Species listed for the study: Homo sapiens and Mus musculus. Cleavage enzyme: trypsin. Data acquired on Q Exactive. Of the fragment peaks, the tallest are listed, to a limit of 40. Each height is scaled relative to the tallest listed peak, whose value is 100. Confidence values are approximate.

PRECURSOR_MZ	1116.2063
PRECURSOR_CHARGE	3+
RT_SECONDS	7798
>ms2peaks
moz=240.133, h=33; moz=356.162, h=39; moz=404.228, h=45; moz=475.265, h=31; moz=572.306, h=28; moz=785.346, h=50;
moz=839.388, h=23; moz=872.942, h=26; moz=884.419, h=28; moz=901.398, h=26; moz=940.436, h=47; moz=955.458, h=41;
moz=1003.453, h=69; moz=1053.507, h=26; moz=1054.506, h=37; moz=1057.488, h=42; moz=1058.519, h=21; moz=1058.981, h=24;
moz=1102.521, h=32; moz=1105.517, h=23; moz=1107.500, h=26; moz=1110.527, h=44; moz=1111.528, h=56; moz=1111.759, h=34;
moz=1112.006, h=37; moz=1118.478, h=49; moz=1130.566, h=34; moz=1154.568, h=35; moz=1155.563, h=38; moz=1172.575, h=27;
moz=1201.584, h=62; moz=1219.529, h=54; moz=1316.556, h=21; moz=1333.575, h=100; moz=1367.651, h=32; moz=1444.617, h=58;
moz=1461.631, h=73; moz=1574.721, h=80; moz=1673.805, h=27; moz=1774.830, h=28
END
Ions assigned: [(404.23, "y(3) +WAK"), (475.27, "y(4) +A"), (1003.45, "y(9)"), (1118.48, "y(10) +D"), (1219.53, "y(11) +T"), (1333.58, "y(12) +N"), (1461.63, "y(13) +Q"), (1574.72, "y(14) +I"), (1774.83, "y(16) +TV"), (1367.65, "y(25)++"), (356.16, "b(3) +C[+39.9949]LV"), (785.35, "b(7)"), (884.42, "b(8) +V"), (955.46, "b(9) +A"), (1102.52, "b(10) +F"), (1201.58, "b(11) +V"), (1673.81, "b(15)"), (1172.58, "b(21)++"), (1316.56, "y(12)-NH3"), (1444.62, "y(13)-NH3"), (1110.53, "prec-NH3+++")]
Peptide call: C[+39.9949]LVEKGDVAFVKDQTVIQNTDGNNNEAWAK
Probability: 0.70
Close rivals: none